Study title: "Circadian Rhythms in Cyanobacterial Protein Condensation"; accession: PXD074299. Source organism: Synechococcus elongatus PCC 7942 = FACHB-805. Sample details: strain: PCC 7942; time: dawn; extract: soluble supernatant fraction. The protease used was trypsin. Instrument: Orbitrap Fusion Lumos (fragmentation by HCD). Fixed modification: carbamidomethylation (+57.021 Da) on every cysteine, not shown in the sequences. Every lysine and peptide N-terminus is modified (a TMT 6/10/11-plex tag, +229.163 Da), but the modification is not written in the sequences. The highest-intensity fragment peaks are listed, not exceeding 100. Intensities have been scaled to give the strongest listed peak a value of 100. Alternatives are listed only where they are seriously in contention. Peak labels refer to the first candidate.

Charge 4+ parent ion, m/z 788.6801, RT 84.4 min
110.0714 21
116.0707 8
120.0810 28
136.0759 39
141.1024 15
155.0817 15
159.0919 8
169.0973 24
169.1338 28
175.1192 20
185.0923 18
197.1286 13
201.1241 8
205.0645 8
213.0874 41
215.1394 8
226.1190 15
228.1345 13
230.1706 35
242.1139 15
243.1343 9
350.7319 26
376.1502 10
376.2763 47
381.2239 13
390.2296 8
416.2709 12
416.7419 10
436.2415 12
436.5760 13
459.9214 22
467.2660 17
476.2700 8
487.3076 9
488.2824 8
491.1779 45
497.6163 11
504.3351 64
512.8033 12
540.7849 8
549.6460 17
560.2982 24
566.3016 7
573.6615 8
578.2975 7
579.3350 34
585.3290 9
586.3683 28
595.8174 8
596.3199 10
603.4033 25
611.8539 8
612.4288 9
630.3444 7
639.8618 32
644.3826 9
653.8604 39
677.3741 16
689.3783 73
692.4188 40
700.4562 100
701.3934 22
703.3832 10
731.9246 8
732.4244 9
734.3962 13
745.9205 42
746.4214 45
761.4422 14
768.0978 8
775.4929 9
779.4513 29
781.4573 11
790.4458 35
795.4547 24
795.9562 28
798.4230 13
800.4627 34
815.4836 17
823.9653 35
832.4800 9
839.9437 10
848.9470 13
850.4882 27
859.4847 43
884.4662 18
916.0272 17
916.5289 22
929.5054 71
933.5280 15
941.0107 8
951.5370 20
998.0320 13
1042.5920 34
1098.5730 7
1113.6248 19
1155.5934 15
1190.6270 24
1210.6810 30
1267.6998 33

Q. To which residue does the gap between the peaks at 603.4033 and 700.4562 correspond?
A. That is a gap of 97.0529, so it matches proline (P) (residue mass 97.0528).

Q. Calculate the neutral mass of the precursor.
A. With 1.00728 as the proton mass, (m/z − 1.00728) × 4 = 3150.691 Da.

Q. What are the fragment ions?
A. 376.28 y1, 504.34 y2, 603.40 y3, 700.46 y4, 350.73 y4^2, 815.48 y5, 1190.63 y8, 595.82 y8^2, 612.43 b4, 775.49 b5, 585.33 b9^2, 653.86 b10^2, 436.24 b10^3, 689.38 b11^2, 459.92 b11^3, 745.92 b12^2, 497.62 b12^3, 795.45 b13^2, 823.97 b14^2, 549.65 b14^3, 859.48 b15^2, 916.03 b16^2, 487.31 y2-NH3, 228.13 int. VGA, 376.15 int. PDY, 491.18 int. PDYD, 110.07 Imm-H, 136.08 Imm-Y, 230.17 whole tag, 436.58 b10^3 M+1, 596.32 y8^2 M+1, 746.42 b12^2 M+1, 795.96 b13^2 M+1, 916.53 b16^2 M+1

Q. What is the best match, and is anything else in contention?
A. VLVAYHEAGHALVGALMPDYDPVQK (prob. 99%)

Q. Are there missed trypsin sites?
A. Zero.

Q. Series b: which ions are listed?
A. b4, b5, b9, b10, b11, b12, b13, b14, b15 and b16.

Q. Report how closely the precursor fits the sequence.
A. The theoretical value, m/z 788.6808, yields a relative error of -0.9 ppm.